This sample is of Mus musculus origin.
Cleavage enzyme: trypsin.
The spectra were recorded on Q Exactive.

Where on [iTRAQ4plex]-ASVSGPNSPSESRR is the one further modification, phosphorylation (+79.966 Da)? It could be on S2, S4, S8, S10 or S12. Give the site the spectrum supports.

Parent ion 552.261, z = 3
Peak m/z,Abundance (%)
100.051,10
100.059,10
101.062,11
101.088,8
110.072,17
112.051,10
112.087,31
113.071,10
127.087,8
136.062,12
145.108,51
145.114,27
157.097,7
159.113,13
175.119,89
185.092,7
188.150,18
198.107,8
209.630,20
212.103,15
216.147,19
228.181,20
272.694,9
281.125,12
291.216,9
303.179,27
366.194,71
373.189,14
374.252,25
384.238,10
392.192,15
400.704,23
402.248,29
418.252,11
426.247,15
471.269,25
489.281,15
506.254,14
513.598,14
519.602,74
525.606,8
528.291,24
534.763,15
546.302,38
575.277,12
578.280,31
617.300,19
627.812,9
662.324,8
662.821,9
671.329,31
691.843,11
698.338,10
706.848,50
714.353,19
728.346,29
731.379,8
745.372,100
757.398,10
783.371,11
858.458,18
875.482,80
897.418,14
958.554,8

Modification at S8 explains y6(2+) at 366.194 and y6 at 731.379; modification at S10 does not. Looking at b4 at 489.281, b5 at 546.302 and b7 at 757.398, the match is with S8, not with S4. The site that agrees with y3(2+) at 209.630, y6(2+) at 366.194 and y3 at 418.252 is S8 and not S12. Site assignment: S8 ([iTRAQ4plex]-ASVSGPNS[Phospho]PSESRR).

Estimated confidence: 99%
Ion assignments: immonium R-NH3 = 112.087 | cleaved tag = 145.108 | int(PS-CO) = 157.097 | y1 = 175.119 | int(PS) = 185.092 | a1 = 188.150 | y3(2+) = 209.630 | int(PN) = 212.103 | b1 = 216.147 | b2 = 303.179 | y6(2+) = 366.194 | a3 = 374.252 | b3-H2O = 384.238 | y7-H3PO4(2+) = 400.704 | b3 = 402.248 | y3 = 418.252 | b4-H2O = 471.269 | b4 = 489.281 | y9-H3PO4(2+) = 506.254 | p-H3PO4(3+) = 519.602 | b5-H2O = 528.291 | y10-H3PO4(2+) = 534.763 | b5 = 546.302 | y11-H3PO4(2+) = 578.280 | y5-NH3 = 617.300 | y12-H3PO4(2+) = 627.812 | y13-H3PO4(2+) = 671.329 | b13-H3PO4(2+) = 691.843 | y6-NH3 = 714.353 | y6 = 731.379 | b7 = 757.398